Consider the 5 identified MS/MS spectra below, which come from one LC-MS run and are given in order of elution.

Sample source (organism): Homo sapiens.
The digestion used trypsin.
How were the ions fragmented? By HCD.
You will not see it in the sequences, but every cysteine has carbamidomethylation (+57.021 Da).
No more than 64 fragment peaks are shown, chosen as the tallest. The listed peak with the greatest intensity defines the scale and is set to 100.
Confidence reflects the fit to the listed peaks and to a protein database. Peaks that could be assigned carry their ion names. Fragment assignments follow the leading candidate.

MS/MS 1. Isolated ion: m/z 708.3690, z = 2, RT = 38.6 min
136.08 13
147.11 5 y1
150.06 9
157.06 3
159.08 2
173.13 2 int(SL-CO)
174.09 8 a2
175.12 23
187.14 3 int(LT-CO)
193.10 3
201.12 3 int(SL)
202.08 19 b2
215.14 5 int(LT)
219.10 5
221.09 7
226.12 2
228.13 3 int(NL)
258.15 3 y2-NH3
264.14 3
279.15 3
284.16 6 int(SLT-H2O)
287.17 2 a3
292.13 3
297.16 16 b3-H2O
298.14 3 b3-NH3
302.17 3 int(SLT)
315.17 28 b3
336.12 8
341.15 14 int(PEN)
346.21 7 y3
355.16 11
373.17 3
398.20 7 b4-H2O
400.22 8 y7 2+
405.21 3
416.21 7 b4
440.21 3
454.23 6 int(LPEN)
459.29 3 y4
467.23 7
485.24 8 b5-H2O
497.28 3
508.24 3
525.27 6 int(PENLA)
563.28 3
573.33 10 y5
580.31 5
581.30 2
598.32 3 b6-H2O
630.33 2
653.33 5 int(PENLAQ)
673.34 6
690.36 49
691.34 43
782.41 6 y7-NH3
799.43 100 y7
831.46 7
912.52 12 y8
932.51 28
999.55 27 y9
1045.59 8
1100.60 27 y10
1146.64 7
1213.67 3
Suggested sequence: NSLTSLPENLAQK via the M+1 peak
Match confidence: probable, 90%
Monoisotopic mass: 1413.7464 Da
Share of listed intensity explained: 57%
Residues the ladder does not order: N1-S2, P7-E8, A11-Q12

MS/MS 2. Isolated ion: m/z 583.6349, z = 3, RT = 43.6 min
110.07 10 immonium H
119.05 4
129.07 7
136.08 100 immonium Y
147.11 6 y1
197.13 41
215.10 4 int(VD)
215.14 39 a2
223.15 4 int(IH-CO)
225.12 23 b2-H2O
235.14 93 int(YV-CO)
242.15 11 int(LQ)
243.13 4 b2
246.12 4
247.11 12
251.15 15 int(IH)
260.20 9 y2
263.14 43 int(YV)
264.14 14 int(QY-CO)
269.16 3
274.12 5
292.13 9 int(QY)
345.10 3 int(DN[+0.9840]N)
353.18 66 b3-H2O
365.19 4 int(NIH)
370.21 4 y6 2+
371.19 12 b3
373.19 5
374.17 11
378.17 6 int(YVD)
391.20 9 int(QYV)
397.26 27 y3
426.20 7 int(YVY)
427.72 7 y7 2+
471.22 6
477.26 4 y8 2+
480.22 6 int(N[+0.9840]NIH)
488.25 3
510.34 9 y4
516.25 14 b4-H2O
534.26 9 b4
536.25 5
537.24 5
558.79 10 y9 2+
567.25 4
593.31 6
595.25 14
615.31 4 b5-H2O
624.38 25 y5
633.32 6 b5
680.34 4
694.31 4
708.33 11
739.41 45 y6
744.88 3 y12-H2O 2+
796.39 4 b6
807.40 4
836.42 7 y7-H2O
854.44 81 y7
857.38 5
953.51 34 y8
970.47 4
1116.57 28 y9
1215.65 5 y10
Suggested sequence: ELQYVYVDN[+0.9840]NIHLK
Match confidence: confident, 98%
Monoisotopic mass: 1747.8781 Da
Share of listed intensity explained: 83%
Residues the ladder does not order: E1-L2

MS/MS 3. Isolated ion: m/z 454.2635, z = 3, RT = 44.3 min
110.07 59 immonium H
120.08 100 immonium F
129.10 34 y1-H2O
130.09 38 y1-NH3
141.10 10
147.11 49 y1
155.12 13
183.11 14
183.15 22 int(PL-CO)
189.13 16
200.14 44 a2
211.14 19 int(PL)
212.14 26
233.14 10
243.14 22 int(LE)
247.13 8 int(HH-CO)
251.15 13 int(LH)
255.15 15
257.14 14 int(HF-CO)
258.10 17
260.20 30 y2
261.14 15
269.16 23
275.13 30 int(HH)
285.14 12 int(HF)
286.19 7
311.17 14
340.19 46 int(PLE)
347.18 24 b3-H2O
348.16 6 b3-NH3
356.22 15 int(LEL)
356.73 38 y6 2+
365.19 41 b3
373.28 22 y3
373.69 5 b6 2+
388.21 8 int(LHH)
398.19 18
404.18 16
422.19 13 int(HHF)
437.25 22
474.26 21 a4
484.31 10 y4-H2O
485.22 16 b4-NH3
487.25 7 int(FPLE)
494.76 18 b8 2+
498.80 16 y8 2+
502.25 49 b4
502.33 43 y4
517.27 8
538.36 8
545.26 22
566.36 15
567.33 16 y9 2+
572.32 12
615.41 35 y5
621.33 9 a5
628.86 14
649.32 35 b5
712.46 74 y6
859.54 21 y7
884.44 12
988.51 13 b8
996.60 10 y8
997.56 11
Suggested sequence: NLHHFPLELLK
Match confidence: confident, 99%
Monoisotopic mass: 1359.7663 Da
Share of listed intensity explained: 77%
Residues the ladder does not order: N1-L2

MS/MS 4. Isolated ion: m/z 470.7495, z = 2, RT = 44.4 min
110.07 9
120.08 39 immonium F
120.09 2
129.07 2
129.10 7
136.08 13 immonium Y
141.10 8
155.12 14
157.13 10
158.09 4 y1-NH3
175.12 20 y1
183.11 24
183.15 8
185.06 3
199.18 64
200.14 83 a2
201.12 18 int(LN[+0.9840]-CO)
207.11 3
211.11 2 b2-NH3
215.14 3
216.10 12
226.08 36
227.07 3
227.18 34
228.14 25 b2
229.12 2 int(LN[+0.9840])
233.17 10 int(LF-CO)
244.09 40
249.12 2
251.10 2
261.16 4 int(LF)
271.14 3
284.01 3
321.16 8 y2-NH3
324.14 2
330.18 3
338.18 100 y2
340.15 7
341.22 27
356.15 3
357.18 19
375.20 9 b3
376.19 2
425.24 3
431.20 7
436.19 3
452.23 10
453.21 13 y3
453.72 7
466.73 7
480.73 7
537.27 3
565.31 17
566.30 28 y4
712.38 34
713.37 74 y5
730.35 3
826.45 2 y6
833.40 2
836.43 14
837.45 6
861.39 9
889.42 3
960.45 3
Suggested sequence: NLFLN[+0.9840]YR
Match confidence: confident, 99%
Monoisotopic mass: 939.4814 Da
Share of listed intensity explained: 48%
Residues the ladder does not order: none

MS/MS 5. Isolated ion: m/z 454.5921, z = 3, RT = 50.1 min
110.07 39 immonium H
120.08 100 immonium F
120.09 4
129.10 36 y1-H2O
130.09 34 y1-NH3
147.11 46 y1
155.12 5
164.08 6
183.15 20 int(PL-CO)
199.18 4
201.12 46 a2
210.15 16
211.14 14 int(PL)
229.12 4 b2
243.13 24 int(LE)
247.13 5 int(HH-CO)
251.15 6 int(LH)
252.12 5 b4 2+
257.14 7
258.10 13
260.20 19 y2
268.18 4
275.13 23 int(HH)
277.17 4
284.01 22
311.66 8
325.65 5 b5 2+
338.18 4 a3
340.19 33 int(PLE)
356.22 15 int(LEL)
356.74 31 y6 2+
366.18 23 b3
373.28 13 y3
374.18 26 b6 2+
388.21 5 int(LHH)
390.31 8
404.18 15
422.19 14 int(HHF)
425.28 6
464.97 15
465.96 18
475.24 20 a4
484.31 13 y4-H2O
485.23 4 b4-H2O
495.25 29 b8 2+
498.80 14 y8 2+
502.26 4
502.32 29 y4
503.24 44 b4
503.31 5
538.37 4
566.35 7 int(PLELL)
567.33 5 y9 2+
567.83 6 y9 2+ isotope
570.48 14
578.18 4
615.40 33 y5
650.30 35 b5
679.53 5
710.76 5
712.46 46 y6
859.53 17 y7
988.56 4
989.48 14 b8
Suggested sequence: N[+0.9840]LHHFPLELLK
Match confidence: confident, 99%
Monoisotopic mass: 1360.7503 Da
Share of listed intensity explained: 82%
Residues the ladder does not order: N1-L2